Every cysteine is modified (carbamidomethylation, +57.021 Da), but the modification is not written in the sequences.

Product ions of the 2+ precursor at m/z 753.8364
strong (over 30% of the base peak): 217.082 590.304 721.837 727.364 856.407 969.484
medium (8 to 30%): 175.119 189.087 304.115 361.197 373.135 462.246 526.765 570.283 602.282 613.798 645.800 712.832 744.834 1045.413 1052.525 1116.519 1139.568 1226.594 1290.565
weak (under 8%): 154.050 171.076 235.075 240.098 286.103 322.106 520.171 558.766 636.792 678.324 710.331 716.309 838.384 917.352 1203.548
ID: SESSM[+15.9949]LEHQTWR
Posterior probability: 0.99
Elemental formula: C62H95N19O23S
Monoisotopic mass: 1505.6569 Da
Precursor mass error: +0.9 ppm
Matched intensity: 93%
Backbone bonds with an ion: 11 of 11
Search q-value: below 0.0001
Protein's organism: Sordaria macrospora
Neutral mass: 1505.658 Da
Peak annotations: 175.119 (y1), 189.087 (a2), 217.082 (b2), 235.075 (internal SM[+15.9949]), 286.103 (b3-H2O), 304.115 (b3), 322.106 (internal SSM[+15.9949]), 361.197 (y2), 373.135 (b4-H2O), 462.246 (y3), 520.171 (b5-H2O), 526.765 (y8-CH4SO++), 558.766 (y8++), 570.283 (y9-CH4SO++), 590.304 (y4), 602.282 (y9++), 613.798 (y10-CH4SO++), 636.792 (y10-H2O++), 645.800 (y10++), 678.324 (y11-CH4SO++), 710.331 (y11++), 716.309 (b7-CH4SO), 721.837 (parent-CH4SO++), 727.364 (y5), 744.834 (parent-H2O++), 838.384 (y6-H2O), 856.407 (y6), 917.352 (b8), 969.484 (y7), 1045.413 (b9), 1052.525 (y8-CH4SO), 1116.519 (y8), 1203.548 (y9), 1226.594 (y10-CH4SO)

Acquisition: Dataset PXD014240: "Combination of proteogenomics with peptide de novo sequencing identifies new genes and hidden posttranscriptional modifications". Sample from Sordaria macrospora. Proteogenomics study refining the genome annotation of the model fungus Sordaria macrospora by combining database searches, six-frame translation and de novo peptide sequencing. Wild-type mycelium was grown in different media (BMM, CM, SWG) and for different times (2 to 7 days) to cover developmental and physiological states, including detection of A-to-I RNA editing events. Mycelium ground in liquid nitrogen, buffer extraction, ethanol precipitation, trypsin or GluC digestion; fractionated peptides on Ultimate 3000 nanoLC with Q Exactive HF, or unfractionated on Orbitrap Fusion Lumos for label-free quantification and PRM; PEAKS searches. Digestion was done with trypsin.